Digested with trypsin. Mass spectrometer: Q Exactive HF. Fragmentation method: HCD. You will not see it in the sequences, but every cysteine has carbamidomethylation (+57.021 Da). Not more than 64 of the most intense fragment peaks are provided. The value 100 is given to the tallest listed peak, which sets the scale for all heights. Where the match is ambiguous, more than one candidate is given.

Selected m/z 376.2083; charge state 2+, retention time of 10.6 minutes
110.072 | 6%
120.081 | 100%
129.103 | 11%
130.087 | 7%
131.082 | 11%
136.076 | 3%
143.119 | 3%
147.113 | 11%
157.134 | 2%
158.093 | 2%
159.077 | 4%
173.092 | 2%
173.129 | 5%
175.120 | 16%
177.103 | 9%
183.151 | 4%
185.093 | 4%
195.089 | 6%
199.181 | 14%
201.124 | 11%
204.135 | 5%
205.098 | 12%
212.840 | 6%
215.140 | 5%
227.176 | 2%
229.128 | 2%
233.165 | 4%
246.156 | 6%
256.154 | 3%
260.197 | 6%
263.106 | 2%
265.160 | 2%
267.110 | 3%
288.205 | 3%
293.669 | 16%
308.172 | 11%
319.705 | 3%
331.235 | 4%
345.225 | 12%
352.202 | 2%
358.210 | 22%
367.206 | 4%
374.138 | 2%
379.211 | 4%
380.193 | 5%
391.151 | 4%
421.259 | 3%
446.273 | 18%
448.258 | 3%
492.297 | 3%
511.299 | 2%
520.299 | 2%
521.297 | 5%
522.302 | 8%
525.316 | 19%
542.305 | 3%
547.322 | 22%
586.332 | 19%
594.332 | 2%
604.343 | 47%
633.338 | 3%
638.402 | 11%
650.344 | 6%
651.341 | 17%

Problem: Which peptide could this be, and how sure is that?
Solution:
1. FGTTVAR [99%]

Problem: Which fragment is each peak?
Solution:
120.081 immonium F
131.082 int(GT-28)
158.093 y(1)-17
159.077 int(GT)
173.129 int(TV-28)
175.120 y(1)
177.103 a(2)
201.124 int(TV)
205.098 b(2)
229.128 y(2)-17
246.156 y(2)
265.160 y(5)-18(2+)
293.669 y(6)-18(2+)
345.225 y(3)
367.206 p-18(2+)
446.273 y(4)
547.322 y(5)
586.332 y(6)-18
604.343 y(6)

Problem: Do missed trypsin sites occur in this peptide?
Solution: There are none.

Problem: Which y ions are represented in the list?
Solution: y1, y2, y3, y4, y5 and y6.

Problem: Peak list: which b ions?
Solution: b2.